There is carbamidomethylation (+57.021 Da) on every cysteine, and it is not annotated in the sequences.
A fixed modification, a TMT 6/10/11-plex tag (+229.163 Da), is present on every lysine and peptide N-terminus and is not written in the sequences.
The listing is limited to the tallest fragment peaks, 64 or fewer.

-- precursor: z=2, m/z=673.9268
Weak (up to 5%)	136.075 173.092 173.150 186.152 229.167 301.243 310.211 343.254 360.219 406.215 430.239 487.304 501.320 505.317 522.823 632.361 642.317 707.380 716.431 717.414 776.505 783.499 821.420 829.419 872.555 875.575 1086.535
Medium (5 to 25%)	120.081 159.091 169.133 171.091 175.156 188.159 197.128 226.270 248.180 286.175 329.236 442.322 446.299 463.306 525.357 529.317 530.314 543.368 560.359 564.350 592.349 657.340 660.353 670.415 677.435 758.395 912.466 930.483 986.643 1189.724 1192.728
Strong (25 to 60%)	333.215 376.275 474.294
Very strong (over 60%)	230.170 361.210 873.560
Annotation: 376.275 = y1, 463.306 = y2, 564.350 = y3, 677.435 = y4, 776.505 = y5, 873.560 = y6, 986.643 = y7, 361.210 = b1, 474.294 = b2, 670.415 = b4, 783.499 = b5, 333.215 = a1, 446.299 = a2, 169.133 = internal PV-28, 197.128 = internal PV, 310.211 = internal IPV, 230.170 = cleaved tag
Assignment: MIPVLTSK
Match confidence: confident, 99%
Formula: C56[13C]8H113N11[15N]2O15S | Error: -1.4 ppm | Explained intensity: 60% | Backbone bonds with an ion: 7 of 7 | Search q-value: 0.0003 | Species: Homo sapiens | Observed mass: 1345.839 Da

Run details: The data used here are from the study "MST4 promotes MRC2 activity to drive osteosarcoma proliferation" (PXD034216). The sample was obtained from Homo sapiens. The sample: strain: SaOS-2; material: osteosarcoma cells; tmt mix: MST4 overexpression and empty vector control, three replicates each. Digested with trypsin. Instrument: Orbitrap Fusion; fragmentation: HCD.